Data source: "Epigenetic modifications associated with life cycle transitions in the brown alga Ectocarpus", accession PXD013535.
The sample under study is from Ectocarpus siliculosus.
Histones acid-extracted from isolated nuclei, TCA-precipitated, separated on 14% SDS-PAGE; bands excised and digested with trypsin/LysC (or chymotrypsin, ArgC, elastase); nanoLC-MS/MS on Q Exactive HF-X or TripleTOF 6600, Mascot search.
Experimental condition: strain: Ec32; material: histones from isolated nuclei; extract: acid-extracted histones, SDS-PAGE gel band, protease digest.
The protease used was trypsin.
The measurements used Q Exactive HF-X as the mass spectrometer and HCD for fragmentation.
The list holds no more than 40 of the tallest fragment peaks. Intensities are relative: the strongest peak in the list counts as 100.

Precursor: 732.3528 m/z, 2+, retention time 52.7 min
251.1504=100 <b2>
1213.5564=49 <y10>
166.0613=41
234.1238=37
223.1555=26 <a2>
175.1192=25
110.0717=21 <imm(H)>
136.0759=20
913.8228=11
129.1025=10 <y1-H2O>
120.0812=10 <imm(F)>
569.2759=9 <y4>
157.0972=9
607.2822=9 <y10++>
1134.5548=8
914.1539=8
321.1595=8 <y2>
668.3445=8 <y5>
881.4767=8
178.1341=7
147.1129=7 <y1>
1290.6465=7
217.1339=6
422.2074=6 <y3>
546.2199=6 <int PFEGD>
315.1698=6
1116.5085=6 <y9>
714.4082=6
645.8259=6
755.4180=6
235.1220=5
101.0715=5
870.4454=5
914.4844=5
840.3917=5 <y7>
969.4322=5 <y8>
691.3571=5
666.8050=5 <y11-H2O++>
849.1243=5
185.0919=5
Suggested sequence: LHPFEGDVFTC(pam)K
Match probability: 90%
Calculated mass: 1462.6915 Da
Error: -0.3 ppm
Bond coverage: 9 of 11
Species: Ectocarpus siliculosus
Observed mass: 1462.691 Da
Order not shown by the fragments: L1-H2, G6-D7